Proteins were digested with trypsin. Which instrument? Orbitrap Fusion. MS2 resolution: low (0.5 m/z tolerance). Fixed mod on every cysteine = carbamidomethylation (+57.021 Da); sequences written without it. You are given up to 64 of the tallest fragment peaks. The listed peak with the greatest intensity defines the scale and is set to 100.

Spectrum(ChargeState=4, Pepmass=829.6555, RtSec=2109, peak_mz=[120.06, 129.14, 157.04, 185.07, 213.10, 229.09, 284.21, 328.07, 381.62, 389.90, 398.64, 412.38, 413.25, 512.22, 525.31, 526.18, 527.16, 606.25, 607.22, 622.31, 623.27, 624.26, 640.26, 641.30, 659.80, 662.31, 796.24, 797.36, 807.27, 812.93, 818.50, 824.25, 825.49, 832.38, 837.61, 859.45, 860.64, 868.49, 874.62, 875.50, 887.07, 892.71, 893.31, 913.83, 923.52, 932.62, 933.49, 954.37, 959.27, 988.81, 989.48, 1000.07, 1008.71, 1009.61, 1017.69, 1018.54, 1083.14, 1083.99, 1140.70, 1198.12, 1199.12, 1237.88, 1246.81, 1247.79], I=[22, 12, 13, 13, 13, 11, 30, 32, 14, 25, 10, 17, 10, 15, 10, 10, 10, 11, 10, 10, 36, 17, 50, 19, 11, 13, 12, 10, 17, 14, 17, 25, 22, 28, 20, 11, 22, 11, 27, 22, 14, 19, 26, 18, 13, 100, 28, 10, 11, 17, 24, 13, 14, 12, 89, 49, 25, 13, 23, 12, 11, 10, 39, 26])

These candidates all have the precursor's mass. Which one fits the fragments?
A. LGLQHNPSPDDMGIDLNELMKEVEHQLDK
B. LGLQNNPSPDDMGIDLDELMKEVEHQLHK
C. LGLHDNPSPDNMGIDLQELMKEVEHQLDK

LGLQNNPSPDDMGIDLDELMKEVEHQLHK, candidate B.

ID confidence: 99%
Ions assigned:
932.62	y(15)^2
1017.69	y(17)^2
640.26	b(6)
1246.81	y(21)^2
623.27	b(6)-17
284.21	y(2) or b(3)
1083.14	y(18)^2
824.25	b(8)
989.48	y(16)^2
860.64	y(22)^3
641.30	b(6)+i
624.26	b(6)-17+i
807.27	b(8)-17
818.50	y(13)^2
412.38	b(4)
662.31	y(5)
129.14	y(1)-18
1198.12	y(20)^2
659.80	y(16)^3
526.18	b(5)
525.31	y(4)
622.31	b(6)-18 or y(15)^3